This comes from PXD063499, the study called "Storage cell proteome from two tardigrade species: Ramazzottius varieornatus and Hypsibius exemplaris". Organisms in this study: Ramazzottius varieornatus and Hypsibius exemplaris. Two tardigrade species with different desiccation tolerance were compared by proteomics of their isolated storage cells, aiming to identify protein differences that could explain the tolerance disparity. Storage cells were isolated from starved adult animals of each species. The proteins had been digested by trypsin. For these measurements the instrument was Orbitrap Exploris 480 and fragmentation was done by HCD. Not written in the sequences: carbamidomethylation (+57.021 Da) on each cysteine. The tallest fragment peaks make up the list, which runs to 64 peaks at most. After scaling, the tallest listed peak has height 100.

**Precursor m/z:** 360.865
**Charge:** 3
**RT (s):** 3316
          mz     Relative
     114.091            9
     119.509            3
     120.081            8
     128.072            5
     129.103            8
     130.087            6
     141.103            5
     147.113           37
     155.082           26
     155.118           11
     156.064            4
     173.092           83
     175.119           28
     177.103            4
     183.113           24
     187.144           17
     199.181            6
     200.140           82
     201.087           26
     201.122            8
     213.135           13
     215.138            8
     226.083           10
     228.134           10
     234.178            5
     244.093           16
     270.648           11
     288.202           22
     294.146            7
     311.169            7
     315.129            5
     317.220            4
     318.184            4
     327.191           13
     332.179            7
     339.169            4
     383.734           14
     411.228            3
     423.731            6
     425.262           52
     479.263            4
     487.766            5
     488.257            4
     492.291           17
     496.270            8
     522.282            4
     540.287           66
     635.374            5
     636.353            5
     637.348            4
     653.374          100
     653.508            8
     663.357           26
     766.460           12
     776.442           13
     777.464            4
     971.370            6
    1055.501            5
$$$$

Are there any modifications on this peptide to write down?
No, none to report.

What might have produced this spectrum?
1. AENILDHIR - high

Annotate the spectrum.
173.092 (a2), 175.119 (y1), 200.140 (int NI-CO), 201.087 (b2), 213.135 (y3(2+)), 226.083 (int EN-H2O), 228.134 (int NI), 244.093 (int EN), 270.648 (y4(2+)), 288.202 (y2), 315.129 (b3), 318.184 (y5-H2O(2+)), 327.191 (y5(2+)), 383.734 (y6(2+)), 425.262 (y3), 479.263 (int ILDH), 496.270 (y8-H2O(2+)), 522.282 (y4-H2O), 540.287 (y4), 636.353 (y5-NH3), 653.374 (y5), 766.460 (y6)

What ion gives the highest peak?
m/z 653.374: y5, the last 5 residues (LDHIR), charge 1+.